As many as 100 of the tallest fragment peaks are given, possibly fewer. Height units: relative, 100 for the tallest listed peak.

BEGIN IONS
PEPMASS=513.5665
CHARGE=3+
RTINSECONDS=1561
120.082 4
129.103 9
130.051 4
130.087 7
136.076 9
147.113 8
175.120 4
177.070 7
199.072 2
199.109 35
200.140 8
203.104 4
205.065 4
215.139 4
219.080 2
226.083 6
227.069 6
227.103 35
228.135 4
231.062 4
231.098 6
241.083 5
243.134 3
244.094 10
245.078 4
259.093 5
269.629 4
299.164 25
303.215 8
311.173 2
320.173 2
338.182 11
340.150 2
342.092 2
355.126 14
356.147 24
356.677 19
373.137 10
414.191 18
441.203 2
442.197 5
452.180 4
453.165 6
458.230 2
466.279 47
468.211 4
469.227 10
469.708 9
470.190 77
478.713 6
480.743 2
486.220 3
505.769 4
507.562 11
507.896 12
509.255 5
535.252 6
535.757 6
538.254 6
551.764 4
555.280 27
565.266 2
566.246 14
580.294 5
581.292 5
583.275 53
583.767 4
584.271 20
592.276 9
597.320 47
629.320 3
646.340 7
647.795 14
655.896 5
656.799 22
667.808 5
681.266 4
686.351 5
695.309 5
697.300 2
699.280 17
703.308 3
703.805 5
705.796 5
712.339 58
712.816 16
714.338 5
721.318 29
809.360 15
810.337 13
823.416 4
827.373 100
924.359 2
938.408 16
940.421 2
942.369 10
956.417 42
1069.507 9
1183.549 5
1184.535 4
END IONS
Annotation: 147.113 (y1 +K); 303.215 (y2 +R); 466.279 (y3 +Y); 597.320 (y4 +M); 299.164 (y4++); 356.677 (y5++ +D); 827.373 (y6 +D); 414.191 (y6++); 956.417 (y7 +E); 478.713 (y7++); 1069.507 (y8 +L); 535.252 (y8++); 1183.549 (y9 +N); 592.276 (y9++); 656.799 (y10++ +E); 721.318 (y11++ +E); 227.103 (b2 +PE); 356.147 (b3 +E); 470.190 (b4 +N); 583.275 (b5 +L); 942.369 (b8 +EDD); 129.103 (y1-H2O); 130.087 (y1-NH3); 580.294 (y4-NH3); 809.360 (y6-H2O); 938.408 (y7-H2O); 469.708 (y7-H2O++); 583.767 (y9-NH3++); 647.795 (y10-H2O++); 452.180 (b4-H2O); 453.165 (b4-NH3); 565.266 (b5-H2O); 566.246 (b5-NH3); 924.359 (b8-H2O); 199.109 (a2); 442.197 (a4); 555.280 (a5); 507.562 (precursor-H2O+++); 507.896 (precursor-NH3+++); 200.140 (int(NL-CO)); 215.139 (int(LE-CO)); 226.083 (int(EN-H2O)); 227.069 (int(ED-H2O)); 228.135 (int(NL)); 231.062 (int(DD)); 231.098 (int(EE-CO)); 241.083 (int(EE-H2O)); 243.134 (int(LE)); 244.094 (int(EN)); 245.078 (int(ED)); 259.093 (int(EE)); 320.173 (int(YR)); 355.126 (int(EEN-H2O)); 373.137 (int(EEN)); 486.220 (int(EENL)); 136.076 (imm Y); 535.757 (y8++ 13C)
Possible peptides:
- PEENLEDDMYRK | near certain
Modified residues: none
Calculated mass: 1537.6719 Da
Intensity explained: 76%
Source protein: DNA repair protein complementing XP-A cells (XPA, P23025)
Protein positions: 248-259
Protein's organism: Homo sapiens
Neutral mass: 1537.678 Da
Stretches of unproven order: none

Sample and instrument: The sample was prepared from Homo sapiens. Frag. method: HCD.